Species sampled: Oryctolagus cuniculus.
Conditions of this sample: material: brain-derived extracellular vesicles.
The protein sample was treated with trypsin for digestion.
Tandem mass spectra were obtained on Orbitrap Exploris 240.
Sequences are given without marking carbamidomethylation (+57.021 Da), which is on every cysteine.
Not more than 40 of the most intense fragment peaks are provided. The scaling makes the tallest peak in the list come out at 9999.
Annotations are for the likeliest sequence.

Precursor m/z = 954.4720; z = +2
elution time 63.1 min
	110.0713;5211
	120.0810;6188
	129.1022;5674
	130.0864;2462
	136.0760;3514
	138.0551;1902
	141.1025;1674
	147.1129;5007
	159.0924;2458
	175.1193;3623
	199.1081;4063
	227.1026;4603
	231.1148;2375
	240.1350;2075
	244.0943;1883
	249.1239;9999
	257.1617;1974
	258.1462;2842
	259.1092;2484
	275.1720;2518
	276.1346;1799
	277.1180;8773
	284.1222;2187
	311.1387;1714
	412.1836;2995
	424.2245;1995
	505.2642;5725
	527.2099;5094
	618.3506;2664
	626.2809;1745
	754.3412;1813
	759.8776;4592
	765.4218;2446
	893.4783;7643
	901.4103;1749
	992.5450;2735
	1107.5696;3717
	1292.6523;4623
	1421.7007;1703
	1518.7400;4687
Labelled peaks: 147.1129: y1, 275.1720: y2, 505.2642: y4, 618.3506: y5, 765.4218: y6, 893.4783: y8, 992.5450: y9, 1107.5696: y10, 1292.6523: y12, 1421.7007: y13, 1518.7400: y14, 759.8776: y14++, 277.1180: b2, 129.1022: y1-H2O, 130.0864: y1-NH3, 257.1617: y2-H2O, 258.1462: y2-NH3, 259.1092: b2-H2O, 249.1239: a2, 199.1081: internal PE-CO, 227.1026: internal PE, 244.0943: internal QD, 276.1346: internal GAF, 412.1836: internal PEGQ, 527.2099: internal PEGQD, 626.2809: internal PEGQDV, 120.0810: Imm-F
Rank 1: EFLPEGQDVGAFITEQK - 99%
Precursor mass error: -0.9 ppm
Share of listed intensity explained: 77%
Cleavages seen: 12 of 16
From protein: Eukaryotic translation initiation factor 4 gamma 1 (EIF4G1, A0A5F9CH69)
Protein's organism: Oryctolagus cuniculus
Order taken from the database: E1-F2, G6-Q7, G10-A11, T14-E15